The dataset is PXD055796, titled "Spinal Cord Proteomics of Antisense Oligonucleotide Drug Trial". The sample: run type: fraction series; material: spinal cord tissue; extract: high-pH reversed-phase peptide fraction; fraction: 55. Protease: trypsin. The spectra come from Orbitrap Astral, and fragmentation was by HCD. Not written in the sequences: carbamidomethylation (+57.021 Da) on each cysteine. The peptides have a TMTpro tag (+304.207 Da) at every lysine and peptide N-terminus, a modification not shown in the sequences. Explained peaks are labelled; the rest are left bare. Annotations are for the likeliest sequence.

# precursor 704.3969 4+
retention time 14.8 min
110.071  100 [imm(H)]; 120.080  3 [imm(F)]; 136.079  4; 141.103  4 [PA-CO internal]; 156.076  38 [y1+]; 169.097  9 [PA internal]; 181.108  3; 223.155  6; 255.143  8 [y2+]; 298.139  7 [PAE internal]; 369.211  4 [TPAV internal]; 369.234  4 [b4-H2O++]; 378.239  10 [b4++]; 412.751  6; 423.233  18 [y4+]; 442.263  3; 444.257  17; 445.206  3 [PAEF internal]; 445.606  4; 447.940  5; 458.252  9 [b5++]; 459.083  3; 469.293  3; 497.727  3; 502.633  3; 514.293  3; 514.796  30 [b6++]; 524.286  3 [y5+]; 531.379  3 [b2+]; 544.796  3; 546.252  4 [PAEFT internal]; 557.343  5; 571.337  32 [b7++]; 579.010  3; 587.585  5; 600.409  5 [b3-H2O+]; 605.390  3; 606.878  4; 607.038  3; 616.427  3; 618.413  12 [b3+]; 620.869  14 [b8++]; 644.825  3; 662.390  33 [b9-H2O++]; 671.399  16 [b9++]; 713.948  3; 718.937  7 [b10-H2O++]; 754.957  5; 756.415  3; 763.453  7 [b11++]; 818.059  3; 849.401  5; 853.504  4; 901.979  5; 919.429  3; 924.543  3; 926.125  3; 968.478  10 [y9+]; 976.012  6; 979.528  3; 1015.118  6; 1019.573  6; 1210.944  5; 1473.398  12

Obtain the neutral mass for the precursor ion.
Subtract 1.00728 from the m/z and multiply the result by 4: 2813.558 Da.

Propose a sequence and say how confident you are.
LLSHCLLVTLAAHLPAEFTPAVH
Certainty: 0.99

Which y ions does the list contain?
y1, y2, y4, y5 and y9.

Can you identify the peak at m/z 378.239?
It is b4++ at m/z 378.239: the first 4 residues (LLSH), charge 2+.

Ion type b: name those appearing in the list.
b2, b3, b4, b5, b6, b7, b8, b9 and b11.

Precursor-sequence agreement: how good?
The calculated m/z equals 704.3969; accordingly, the error equals -0.1 ppm.